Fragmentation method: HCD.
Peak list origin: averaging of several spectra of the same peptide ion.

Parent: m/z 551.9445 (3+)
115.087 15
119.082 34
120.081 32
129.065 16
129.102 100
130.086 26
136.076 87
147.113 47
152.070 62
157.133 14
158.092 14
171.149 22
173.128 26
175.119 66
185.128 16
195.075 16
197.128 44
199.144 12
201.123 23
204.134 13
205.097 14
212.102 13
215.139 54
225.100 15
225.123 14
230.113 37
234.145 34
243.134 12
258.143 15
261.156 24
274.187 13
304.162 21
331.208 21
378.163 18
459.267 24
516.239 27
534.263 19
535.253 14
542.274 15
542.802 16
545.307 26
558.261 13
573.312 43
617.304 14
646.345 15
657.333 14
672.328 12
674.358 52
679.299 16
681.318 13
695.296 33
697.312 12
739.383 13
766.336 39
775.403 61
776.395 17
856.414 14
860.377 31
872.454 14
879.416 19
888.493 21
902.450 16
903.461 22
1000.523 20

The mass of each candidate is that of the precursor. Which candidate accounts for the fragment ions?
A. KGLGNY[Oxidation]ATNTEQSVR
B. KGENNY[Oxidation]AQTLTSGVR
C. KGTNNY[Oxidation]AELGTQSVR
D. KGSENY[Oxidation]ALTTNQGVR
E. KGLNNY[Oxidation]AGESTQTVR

Result: D, KGSENY[Oxidation]ALTTNQGVR. Series b and y, matched ions: 2 for A, 4 for B, 2 for C, 12 for D and 2 for E.

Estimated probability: 0.99
Ion assignments:
y1	175.119
y2	274.187
y3	331.208
y4	459.267
y5	573.312
y6	674.358
y7	775.403
y8	888.493
b5	516.239
b6	695.296
b7	766.336
b8	879.416
y1-17	158.092
y6-17	657.333
immonium Y	136.076
y7 M+1	776.395